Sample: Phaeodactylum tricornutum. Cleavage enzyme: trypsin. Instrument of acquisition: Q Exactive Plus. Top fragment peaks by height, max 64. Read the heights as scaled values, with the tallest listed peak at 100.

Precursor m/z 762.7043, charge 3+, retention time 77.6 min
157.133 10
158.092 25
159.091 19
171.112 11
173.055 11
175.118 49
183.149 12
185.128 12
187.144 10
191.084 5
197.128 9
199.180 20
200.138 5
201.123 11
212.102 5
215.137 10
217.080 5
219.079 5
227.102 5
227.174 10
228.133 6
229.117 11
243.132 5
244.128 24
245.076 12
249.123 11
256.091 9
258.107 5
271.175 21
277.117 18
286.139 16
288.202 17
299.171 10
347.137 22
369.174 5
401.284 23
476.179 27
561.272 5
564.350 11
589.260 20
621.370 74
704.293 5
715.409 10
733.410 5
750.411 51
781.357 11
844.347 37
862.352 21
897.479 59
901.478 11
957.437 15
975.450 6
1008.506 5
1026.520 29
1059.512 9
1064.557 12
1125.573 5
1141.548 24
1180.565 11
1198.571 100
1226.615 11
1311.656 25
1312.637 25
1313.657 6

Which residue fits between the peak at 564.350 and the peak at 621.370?
The residue mass of glycine (G) is 57.021, which matches the gap of 57.020.

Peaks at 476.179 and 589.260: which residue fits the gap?
It works out to 113.081, which fits leucine or isoleucine (L/I) (residue mass 113.084).

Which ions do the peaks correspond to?
175.12 y1, 288.20 y2, 401.28 y3, 564.35 y4, 621.37 y5, 750.41 y6, 897.48 y7, 1026.52 y8, 1141.55 y9, 1198.57 y10, 1311.66 y11, 219.08 b2, 347.14 b3, 476.18 b4, 589.26 b5, 704.29 b6, 862.35 b8, 975.45 b9, 158.09 y1-17, 271.18 y2-17, 1008.51 y8-18, 1180.57 y10-18, 844.35 b8-18, 957.44 b9-18, 191.08 a2, 561.27 a5, 171.11 internal LG, 173.06 internal DG, 187.14 internal TI-28, 197.13 internal TI-18, 199.18 internal IL-28, 201.12 internal ID-28, 215.14 internal TI, 217.08 internal DE-28, 227.17 internal IL, 229.12 internal ID, 243.13 internal EI, 245.08 internal DE, 249.12 internal EF-28, 258.11 internal QE, 277.12 internal EF, 286.14 internal IDG

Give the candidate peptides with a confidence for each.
{"M(ox)AQEIDGTILGDEFEGYILR": 0.99}

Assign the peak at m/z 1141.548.
The peak at m/z 1141.548 is the ion y9, which here means the last 9 residues (DEFEGYILR), charge 1+.

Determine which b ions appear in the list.
b2, b3, b4, b5, b6, b8 and b9.

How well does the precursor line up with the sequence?
The mass error is +1.1 ppm, as the calculated m/z is 762.7035.

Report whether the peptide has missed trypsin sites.
There are none.